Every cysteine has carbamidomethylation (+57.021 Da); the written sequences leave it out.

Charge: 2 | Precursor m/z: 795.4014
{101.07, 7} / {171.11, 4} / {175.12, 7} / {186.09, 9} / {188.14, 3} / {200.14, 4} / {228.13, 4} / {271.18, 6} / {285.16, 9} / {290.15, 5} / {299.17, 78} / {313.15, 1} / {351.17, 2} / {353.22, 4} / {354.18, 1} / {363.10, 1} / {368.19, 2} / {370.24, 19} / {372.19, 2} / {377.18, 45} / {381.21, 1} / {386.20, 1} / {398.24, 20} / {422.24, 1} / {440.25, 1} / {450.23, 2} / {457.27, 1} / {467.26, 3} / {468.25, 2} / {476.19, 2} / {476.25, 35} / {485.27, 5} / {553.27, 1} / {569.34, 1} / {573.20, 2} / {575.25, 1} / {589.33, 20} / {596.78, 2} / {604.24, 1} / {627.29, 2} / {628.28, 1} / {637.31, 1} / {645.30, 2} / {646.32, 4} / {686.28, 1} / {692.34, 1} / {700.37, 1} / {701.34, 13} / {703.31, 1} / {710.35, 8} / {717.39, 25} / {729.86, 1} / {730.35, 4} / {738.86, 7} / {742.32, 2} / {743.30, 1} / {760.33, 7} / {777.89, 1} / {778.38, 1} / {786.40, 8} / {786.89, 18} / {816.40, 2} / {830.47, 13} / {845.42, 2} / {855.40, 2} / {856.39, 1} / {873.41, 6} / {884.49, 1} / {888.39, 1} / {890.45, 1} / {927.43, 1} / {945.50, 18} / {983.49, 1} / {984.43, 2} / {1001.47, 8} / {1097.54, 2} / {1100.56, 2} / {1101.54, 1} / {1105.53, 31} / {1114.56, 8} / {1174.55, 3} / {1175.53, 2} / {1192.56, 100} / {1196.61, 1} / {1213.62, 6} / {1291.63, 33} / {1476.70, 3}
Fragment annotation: 175.12 (y1), 290.15 (y2), 377.18 (y3), 476.25 (y4), 589.33 (y5), 717.39 (y6), 830.47 (y7), 945.50 (y8), 1105.53 (y9), 553.27 (y9^2+), 1192.56 (y10), 596.78 (y10^2+), 1291.63 (y11), 646.32 (y11^2+), 710.35 (y12^2+), 1476.70 (y13), 738.86 (y13^2+), 171.11 (b2), 299.17 (b3), 398.24 (b4), 485.27 (b5), 645.30 (b6), 760.33 (b7), 873.41 (b8), 1001.47 (b9), 1114.56 (b10), 1213.62 (b11), 700.37 (y6-NH3), 1174.55 (y10-H2O), 1175.53 (y10-NH3), 637.31 (y11-H2O^2+), 701.34 (y12-H2O^2+), 729.86 (y13-H2O^2+), 730.35 (y13-NH3^2+), 381.21 (b4-NH3), 467.26 (b5-H2O), 468.25 (b5-NH3), 627.29 (b6-H2O), 628.28 (b6-NH3), 742.32 (b7-H2O), 743.30 (b7-NH3), 855.40 (b8-H2O), 856.39 (b8-NH3), 1097.54 (b10-NH3), 1196.61 (b11-NH3), 271.18 (a3), 370.24 (a4), 457.27 (a5), 845.42 (a8), 786.40 (precursor-H2O^2+), 786.89 (precursor-NH3^2+), 186.09 (int. GQ), 200.14 (int. QV-CO), 228.13 (int. QV), 285.16 (int. GQV), 363.10 (int. SCD), 372.19 (int. GQVS), 101.07 (Q immonium)
Best hit: IGQVSCDIQIVSDR 99%
Intensity explained: 94%
Backbone bonds with an ion: 13 of 13
Order taken from the database: none

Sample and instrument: Sample details: run type: standard. Note that fragmentation was by HCD. No biological sample was used; the peptides were synthesised.